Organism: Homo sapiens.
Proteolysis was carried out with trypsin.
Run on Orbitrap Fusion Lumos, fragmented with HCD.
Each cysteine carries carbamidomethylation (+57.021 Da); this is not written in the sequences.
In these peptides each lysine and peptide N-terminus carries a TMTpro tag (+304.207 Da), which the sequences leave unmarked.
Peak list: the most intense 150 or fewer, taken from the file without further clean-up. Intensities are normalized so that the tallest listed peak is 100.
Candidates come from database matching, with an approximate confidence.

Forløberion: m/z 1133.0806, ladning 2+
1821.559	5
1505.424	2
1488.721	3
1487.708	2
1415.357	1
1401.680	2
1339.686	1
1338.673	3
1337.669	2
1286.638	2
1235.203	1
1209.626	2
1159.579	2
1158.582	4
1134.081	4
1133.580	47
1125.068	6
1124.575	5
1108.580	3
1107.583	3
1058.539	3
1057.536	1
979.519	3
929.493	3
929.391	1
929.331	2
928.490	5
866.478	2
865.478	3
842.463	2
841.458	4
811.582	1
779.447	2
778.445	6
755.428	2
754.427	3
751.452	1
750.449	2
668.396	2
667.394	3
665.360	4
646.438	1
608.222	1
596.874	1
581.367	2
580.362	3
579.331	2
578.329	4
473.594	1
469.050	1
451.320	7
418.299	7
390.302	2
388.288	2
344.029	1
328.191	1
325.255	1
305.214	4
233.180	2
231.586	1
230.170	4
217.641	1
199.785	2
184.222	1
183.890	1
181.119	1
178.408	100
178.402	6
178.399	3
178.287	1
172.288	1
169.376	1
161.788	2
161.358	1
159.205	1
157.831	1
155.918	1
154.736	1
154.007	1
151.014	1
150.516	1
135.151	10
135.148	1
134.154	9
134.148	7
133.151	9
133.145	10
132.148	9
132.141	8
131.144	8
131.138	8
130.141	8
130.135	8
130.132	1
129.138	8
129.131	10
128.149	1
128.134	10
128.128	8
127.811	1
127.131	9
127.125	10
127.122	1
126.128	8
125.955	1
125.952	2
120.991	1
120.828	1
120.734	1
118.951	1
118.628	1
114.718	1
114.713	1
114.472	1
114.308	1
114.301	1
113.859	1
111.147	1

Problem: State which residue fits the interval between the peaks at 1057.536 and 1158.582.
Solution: For a gap of 101.046, the match is threonine (T), with residue mass 101.048.

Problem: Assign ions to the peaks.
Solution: 451.320 = y1, 580.362 = y2, 667.394 = y3, 754.427 = y4, 841.458 = y5, 928.490 = y6, 1057.536 = y7, 1158.582 = y8, 1286.638 = y9, 1487.708 = y11, 418.299 = b1, 578.329 = b2, 665.360 = b3, 778.445 = b4, 865.478 = b5, 979.519 = b6, 1107.583 = b7, 1337.669 = b9, 390.302 = a1, 750.449 = a4, 1124.575 = precursor-NH3++, 305.214 = whole tag, 126.128 = reporter, 127.122 = reporter, 127.125 = reporter, 127.131 = reporter, 128.128 = reporter, 128.134 = reporter, 129.131 = reporter, 129.138 = reporter, 130.132 = reporter, 130.135 = reporter, 130.141 = reporter, 131.138 = reporter, 131.144 = reporter, 132.141 = reporter, 132.148 = reporter, 133.145 = reporter, 133.151 = reporter, 134.148 = reporter, 134.154 = reporter, 135.148 = reporter, 135.151 = reporter, 579.331 = b2 M+1, 581.367 = y2 M+1, 668.396 = y3 M+1, 751.452 = a4 M+1, 755.428 = y4 M+1, 779.447 = b4 M+1, 842.463 = y5 M+1, 866.478 = b5 M+1, 929.493 = y6 M+1, 1108.580 = b7 M+1, 1125.068 = precursor-NH3++ M+1, 1159.579 = y8 M+1, 1338.673 = b9 M+1, 1339.686 = b9 M+2, 1488.721 = y11 M+1

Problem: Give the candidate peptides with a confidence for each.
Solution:
1. LCSLSNQTESSSSEK - very strong, 99%

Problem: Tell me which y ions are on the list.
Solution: y1, y2, y3, y4, y5, y6, y7, y8, y9 and y11.

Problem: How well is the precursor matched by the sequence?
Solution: Computed m/z 1133.0798, giving +0.7 ppm error.

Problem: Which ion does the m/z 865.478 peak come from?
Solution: m/z 865.478, ion b5, the first 5 residues (LCSLS), charge 1+.